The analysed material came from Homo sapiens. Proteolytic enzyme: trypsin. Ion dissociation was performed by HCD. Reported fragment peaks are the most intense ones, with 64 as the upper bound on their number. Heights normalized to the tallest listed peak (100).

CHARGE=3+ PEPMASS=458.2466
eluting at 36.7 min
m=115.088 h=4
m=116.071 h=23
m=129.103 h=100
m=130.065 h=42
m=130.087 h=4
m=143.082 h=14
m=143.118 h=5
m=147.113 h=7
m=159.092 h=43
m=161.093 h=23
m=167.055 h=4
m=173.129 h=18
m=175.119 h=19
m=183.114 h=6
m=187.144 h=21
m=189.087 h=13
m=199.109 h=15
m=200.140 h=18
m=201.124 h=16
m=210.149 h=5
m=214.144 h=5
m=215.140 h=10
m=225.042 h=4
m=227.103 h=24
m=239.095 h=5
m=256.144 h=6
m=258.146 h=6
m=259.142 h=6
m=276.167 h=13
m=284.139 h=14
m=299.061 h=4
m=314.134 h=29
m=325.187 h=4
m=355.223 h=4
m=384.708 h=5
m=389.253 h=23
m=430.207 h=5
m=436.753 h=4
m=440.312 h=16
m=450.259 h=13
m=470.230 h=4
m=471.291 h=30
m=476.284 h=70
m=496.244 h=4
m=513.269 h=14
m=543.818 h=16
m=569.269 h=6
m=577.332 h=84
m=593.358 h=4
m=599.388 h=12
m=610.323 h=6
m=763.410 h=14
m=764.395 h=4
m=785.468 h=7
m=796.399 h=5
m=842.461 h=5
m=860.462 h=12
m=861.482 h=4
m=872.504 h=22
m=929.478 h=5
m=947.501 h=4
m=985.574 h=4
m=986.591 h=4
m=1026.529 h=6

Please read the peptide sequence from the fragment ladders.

The precursor ion (m/z 458.2466, charge 3+) has a neutral mass of 1371.718 Da.

Reading the y ions from the C-terminus, with water plus a proton (19.018) as the start:
y1 175.119: +156.101 = R
y2 276.167: +101.048 = T
y3 389.253: +113.086 = L/I
y4 476.284: +87.031 = S
y5 577.332: +101.048 = T
y6 763.410: +186.078 = W
y7 860.462: +97.052 = P
y8 947.501: +87.039 = S
The last y ion falls 425.22 short of MH+, which corresponds to residues left unassigned

b ladder (N-terminus first), start = proton (1.007):
b2 200.140: +199.133 = tentatively A + K, order unknown
b? 513.269: +313.129 = residues left unassigned
b? 610.323: +97.054 = P
b? 796.399: +186.076 = W

Between the cleavages of b 200.140 and y 947.501, by the precursor mass: 226.09 = tentatively E + P, order unknown

These steps get as far as <199.133><226.09>SPWTSLTR, leaving the gaps open. Mass does not tell L from I, so L stands for either.

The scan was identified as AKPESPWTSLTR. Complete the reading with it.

The gap of 199.133 is AK, calculated 199.132.
The gap of 226.09 is PE, calculated 226.095.
Calculated mass 1371.715 Da; observed 1371.718 Da.

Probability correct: 0.98
Identified fragments: 159.09 = immonium W, 175.12 = y1, 183.11 = b2-NH3, 200.14 = b2, 259.14 = y2-NH3, 276.17 = y2, 314.13 = int PES, 389.25 = y3, 476.28 = y4, 496.24 = b5-NH3, 513.27 = b5, 577.33 = y5, 610.32 = b6, 763.41 = y6, 796.40 = b7, 842.46 = y7-H2O, 860.46 = y7, 929.48 = y8-H2O, 947.50 = y8